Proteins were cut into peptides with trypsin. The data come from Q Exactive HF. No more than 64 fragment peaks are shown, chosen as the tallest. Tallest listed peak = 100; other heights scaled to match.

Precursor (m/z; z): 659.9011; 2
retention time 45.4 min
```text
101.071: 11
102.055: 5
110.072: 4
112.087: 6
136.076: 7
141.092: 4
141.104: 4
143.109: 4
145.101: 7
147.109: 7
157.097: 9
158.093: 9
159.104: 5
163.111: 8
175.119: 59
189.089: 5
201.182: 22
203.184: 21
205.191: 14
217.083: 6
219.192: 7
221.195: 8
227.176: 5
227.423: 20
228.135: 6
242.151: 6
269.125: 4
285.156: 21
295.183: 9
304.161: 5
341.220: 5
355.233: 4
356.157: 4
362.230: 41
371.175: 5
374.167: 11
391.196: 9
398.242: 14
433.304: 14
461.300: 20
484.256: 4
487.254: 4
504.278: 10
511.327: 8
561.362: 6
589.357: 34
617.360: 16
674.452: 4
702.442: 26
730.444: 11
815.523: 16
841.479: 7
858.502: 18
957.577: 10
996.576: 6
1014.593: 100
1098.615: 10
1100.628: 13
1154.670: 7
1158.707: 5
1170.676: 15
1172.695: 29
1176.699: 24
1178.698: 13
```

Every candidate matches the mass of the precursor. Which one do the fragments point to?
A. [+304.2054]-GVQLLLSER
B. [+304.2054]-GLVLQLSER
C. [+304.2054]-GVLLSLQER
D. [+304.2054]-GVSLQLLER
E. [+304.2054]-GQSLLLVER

The answer is [+304.2054]-GVQLLLSER, option A.

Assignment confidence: secure
Assigned peaks: 175.119: y1, 304.161: y2, 391.196: y3, 504.278: y4, 617.360: y5, 730.444: y6, 858.502: y7, 957.577: y8, 362.230: b1, 461.300: b2, 589.357: b3, 702.442: b4, 815.523: b5, 158.093: y1-NH3, 374.167: y3-NH3, 487.254: y4-NH3, 841.479: y7-NH3, 433.304: a2, 561.362: a3, 674.452: a4, 341.220: int VQL, 355.233: int QLL, 101.071: immonium Q, 102.055: immonium E, 112.087: immonium R-NH3